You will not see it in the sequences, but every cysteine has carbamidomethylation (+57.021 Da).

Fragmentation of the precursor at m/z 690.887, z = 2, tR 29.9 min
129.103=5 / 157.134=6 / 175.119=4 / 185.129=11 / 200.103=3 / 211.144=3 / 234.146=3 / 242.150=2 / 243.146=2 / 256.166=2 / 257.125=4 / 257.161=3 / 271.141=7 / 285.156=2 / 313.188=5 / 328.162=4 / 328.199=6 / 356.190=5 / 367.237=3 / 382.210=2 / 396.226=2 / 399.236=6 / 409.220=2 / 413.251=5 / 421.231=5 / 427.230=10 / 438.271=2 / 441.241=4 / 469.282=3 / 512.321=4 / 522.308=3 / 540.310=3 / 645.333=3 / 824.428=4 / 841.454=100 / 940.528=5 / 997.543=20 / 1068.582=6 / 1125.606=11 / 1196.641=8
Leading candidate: IAAGAGVPVQEVNR
How sure: 99%
Alternative assignments: none
Molecular formula: C59H101N19O19
Matched intensity: 74%
Labelled peaks:
175.119 y1
645.333 y5
841.454 y7
421.231 y7++
940.528 y8
997.543 y9
1068.582 y10
1125.606 y11
1196.641 y12
185.129 b2
256.166 b3
313.188 b4
540.310 b7
824.428 y7-NH3
522.308 b7-H2O
157.134 a2
512.321 a7
200.103 int. AAG
257.125 int. AGAG
271.141 int. AAGA
285.156 int. GAGV

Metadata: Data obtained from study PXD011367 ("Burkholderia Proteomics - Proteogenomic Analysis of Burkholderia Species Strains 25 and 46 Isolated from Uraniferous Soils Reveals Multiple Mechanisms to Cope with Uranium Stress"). The material is from Burkholderia sp. H5.7(2011). Cell pellets lysed in SDS buffer with freeze-thaw and bead beating; SDS-PAGE lanes cut into four sections, in-gel trypsin digestion; nanoLC C18 60 min gradient, Q Exactive HF data-dependent MS/MS; three technical replicates. Sample details: strain: SRS-46; genome: SAMN08567954; material: cells; treatment: untreated (no uranium); dose: 0 µM uranium; time: 1 day; medium: 4 M medium with 0.04% yeast extract. The digestion used trypsin.